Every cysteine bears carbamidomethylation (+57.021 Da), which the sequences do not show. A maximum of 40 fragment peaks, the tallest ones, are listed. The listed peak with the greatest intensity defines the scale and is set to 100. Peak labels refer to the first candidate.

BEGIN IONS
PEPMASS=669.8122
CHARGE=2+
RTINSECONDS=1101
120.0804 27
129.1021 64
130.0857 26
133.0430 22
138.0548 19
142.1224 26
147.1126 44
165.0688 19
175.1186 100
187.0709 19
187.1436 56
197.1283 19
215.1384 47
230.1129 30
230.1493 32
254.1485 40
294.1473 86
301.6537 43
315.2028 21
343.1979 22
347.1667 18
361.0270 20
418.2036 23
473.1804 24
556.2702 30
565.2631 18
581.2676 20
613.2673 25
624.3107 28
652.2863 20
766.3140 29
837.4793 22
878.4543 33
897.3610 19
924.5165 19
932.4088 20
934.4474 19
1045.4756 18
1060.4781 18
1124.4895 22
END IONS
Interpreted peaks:
294.1473	y(2)+
129.1021	y(1)-H2O+
187.1436	a(2)+
215.1384	b(2)+
147.1126	y(1)+
254.1485	b(3)-H2O+
230.1493	y(2)-CH4SO+
230.1129	internal-TGA
766.3140	y(6)+
130.0857	y(1)-NH3+
613.2673	y(11)++
473.1804	internal-HYGN[+0.9840]
343.1979	b(4)+
1124.4895	y(10)+
315.2028	a(4)+
581.2676	y(11)-CH4SO++
197.1283	b(2)-H2O+
897.3610	y(7)+
1045.4756	b(10)+
565.2631	y(5)-CH4SO+
First choice: LTGAVMHYGN[+0.9840]M[+15.9949]K (very strong)
Formula: C57H91N15O18S2; Error: -0.7 ppm; Explained intensity: 55%; Bonds covered: 7 of 11; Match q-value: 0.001

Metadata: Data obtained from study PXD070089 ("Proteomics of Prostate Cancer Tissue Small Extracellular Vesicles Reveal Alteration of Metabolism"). Sample origin: Mus musculus. sEVs isolated by ultracentrifugation with an iodixanol cushion; urea lysis, reduction and alkylation, acetone precipitation, trypsin digestion, C18 desalting; label-free LC-MS/MS on a Q Exactive HF. Sample conditions: material: prostate tissue small extracellular vesicles; extract: ultracentrifugation with iodixanol density cushion. Digested with trypsin. Acquisition details: instrument Q Exactive HF, fragmentation HCD.